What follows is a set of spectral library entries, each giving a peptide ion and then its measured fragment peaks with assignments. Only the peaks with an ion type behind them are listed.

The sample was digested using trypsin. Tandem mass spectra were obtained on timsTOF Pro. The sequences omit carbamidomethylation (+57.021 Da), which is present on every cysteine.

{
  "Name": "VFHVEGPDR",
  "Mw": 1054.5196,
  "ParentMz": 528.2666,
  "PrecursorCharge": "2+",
  "mass": [273.114, 366.195, 384.199, 423.194, 427.195, 444.220, 555.252, 556.230, 573.260, 654.318, 672.329, 792.356, 809.384, 956.455],
  "h": [3, 4, 11, 4, 15, 56, 6, 3, 61, 4, 100, 3, 68, 24],
  "ion": ["y2-NH3", "b3-H2O", "b3", "internal HVEG", "y4-NH3", "y4", "y5-H2O", "y5-NH3", "y5", "y6-H2O", "y6", "y7-NH3", "y7", "y8"]
}
Posterior probability: 0.99

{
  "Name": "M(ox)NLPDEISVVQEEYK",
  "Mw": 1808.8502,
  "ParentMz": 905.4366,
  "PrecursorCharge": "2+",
  "mass": [262.083, 342.128, 347.173, 375.167, 439.218, 455.214, 542.246, 568.258, 696.317, 716.287, 795.385, 801.373, 812.347, 829.371, 894.452, 981.484, 997.465, 1015.477, 1094.571, 1114.541, 1223.610, 1418.656, 1435.692, 1548.772, 1809.853],
  "h": [21, 10, 8, 91, 5, 9, 6, 8, 26, 10, 24, 7, 5, 17, 7, 39, 5, 9, 10, 5, 5, 5, 100, 27, 82],
  "ion": ["b2", "internal PDE", "a3", "b3", "y3", "internal LPDE", "internal PDEIS", "y4", "y5", "b6", "y6", "a7", "b7-NH3", "b7", "y7", "y8", "b9-H2O", "b9", "y9", "b10", "y10", "y12-NH3", "y12", "y13", "precursor"]
}
Posterior probability: 0.99

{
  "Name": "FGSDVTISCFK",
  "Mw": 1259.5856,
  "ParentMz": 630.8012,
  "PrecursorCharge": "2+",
  "mass": [248.068, 389.142, 407.156, 454.211, 541.243, 548.258, 589.260, 607.273, 621.787, 654.329, 720.357, 755.372, 854.439, 969.468, 1056.510, 1095.517, 1113.526],
  "h": [5, 7, 9, 19, 53, 6, 9, 5, 5, 34, 7, 100, 11, 22, 9, 8, 21],
  "ion": ["internal SC", "b4-H2O", "b4", "y3", "y4", "y10-H2O(2+)", "b6-H2O", "b6", "precursor-H2O(2+)", "y5", "b7", "y6", "y7", "y8", "y9", "y10-H2O", "y10"]
}
Posterior probability: 0.99

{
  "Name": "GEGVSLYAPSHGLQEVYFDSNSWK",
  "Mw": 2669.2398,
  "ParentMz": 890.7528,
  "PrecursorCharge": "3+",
  "mass": [315.163, 343.163, 412.190, 515.281, 543.280, 688.331, 701.809, 736.314, 883.401, 894.427, 947.444, 982.965, 1046.462, 1525.724, 1893.872, 2127.973, 2241.056, 2328.088, 2427.155, 2484.161, 2670.225],
  "h": [9, 4, 5, 7, 5, 3, 5, 3, 5, 6, 14, 4, 14, 14, 41, 76, 21, 60, 9, 12, 100],
  "ion": ["a4", "b4", "b5-H2O", "a6", "b6", "b7-H2O", "y11(2+)", "y6", "y7", "b17(2+)", "y16(2+)", "y17(2+)", "y8", "b15", "y16", "y18", "y19", "y20", "y21", "y22", "precursor"]
}
Posterior probability: 0.99

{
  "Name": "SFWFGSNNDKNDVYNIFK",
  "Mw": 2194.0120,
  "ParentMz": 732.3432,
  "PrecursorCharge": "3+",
  "mass": [207.111, 235.109, 294.178, 421.184, 570.803, 583.247, 783.441, 805.863, 1012.509, 1483.723, 1570.750, 1627.765, 1756.827, 1774.838, 1942.882, 1960.910],
  "h": [4, 5, 6, 10, 4, 4, 4, 4, 5, 8, 19, 87, 22, 100, 31, 89],
  "ion": ["a2", "b2", "y2", "b3", "y9(2+)", "b10-H2O(2+)", "y6", "y14-NH3(2+)", "y8", "y12", "y13", "y14", "y15-H2O", "y15", "y16-H2O", "y16"]
}
Posterior probability: 0.99

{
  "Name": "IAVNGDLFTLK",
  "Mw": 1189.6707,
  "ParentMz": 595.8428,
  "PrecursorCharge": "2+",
  "mass": [286.139, 362.207, 445.738, 508.307, 621.397, 793.446, 907.483, 1060.558, 1077.591],
  "h": [21, 10, 15, 24, 33, 87, 100, 11, 21],
  "ion": ["internal GDL", "internal LFT", "y8-NH3(2+)", "y4", "y5", "y7", "y8", "y10-NH3", "y10"]
}
Posterior probability: 0.99